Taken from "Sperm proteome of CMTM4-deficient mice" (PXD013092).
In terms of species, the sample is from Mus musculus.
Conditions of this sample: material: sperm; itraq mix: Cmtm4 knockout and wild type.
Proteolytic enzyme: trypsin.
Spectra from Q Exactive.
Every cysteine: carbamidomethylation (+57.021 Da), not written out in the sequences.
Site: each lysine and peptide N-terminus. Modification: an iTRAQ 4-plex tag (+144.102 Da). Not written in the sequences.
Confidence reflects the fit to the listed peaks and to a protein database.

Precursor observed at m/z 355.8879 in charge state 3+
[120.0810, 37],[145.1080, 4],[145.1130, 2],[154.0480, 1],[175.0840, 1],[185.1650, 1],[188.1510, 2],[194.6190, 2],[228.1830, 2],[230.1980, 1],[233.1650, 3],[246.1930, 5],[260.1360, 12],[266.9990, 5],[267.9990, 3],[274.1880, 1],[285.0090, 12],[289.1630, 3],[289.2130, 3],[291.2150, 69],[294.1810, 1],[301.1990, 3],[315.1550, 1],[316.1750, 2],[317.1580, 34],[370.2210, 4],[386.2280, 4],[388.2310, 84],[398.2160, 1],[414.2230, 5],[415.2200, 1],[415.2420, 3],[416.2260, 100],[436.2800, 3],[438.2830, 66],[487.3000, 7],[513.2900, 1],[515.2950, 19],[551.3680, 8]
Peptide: DGVVLFK
ID confidence: 99%
Modifications: only the fixed ones
Elemental formula: C45[13C]6H84N10[15N]2O12
Monoisotopic mass: 1064.6474 Da
Matched intensity: 86%
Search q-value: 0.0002
Protein: Protein disulfide-isomerase (P4hb, P09103)
Protein's organism: Mus musculus
Residues whose order the peaks leave open: none
Annotation:
291.2150  y1 +K
438.2830  y2 +F
551.3680  y3 +L
260.1360  b1 +D
317.1580  b2 +G
416.2260  b3 +V
515.2950  b4 +V
274.1880  y1-NH3
398.2160  b3-H2O
289.1630  a2
388.2310  a3
487.3000  a4
120.0810  immonium F
145.1080  cleaved tag